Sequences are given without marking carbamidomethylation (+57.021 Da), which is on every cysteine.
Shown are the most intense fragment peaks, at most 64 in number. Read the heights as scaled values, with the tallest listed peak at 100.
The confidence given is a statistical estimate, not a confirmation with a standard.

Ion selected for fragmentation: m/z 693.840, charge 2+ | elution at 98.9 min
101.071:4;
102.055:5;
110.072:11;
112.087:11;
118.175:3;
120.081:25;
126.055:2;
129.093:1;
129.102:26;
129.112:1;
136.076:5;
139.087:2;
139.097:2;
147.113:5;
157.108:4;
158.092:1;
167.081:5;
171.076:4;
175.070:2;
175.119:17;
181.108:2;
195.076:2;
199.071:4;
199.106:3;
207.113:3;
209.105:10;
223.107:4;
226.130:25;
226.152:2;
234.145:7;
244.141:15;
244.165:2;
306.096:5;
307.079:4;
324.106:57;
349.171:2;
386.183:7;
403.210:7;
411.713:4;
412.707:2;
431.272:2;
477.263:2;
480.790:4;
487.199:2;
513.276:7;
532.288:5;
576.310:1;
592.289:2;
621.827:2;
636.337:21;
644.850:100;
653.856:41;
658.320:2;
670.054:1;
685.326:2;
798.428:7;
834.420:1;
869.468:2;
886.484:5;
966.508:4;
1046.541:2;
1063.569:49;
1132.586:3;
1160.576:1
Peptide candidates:
- RS[Phospho]PPAPGLQPMR | secure, 99%
Elemental formula: C56H96N19O18PS
Intensity explained: 57%
Bonds covered: 6 of 11
Protein match: Fos-related antigen 2 (FOSL2, P15408)
Position in protein: 199-210
Stretches of unproven order: R1-S2, P6-Q9, P10-M11
Labelled peaks: 101.071 Q immonium, 112.087 R-NH3 immonium, 129.112 a1+, 157.108 y1-H2O+, 158.092 y1-NH3+, 175.119 y1+, 226.130 b2-H3PO4+, 306.096 b2-H2O+, 307.079 b2-NH3+, 324.106 b2+, 386.183 y3-NH3+, 403.210 y3+, 532.288 y10++, 644.850 parent-H3PO4++, 685.326 parent-NH3++, 798.428 y7+, 869.468 y8+, 886.484 b9-H3PO4+, 966.508 y9+, 1046.541 y10-NH3+, 1063.569 y10+, 1132.586 y11-H3PO4+

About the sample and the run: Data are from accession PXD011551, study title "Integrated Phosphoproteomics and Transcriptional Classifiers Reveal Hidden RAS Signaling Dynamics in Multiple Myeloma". Sample: Homo sapiens. Sample details: health: multiple myeloma; strain: AMO-1; extract: phosphopeptide enrichment (Fe3+-IMAC). Digest: trypsin. Data were collected with HCD fragmentation on Q Exactive Plus.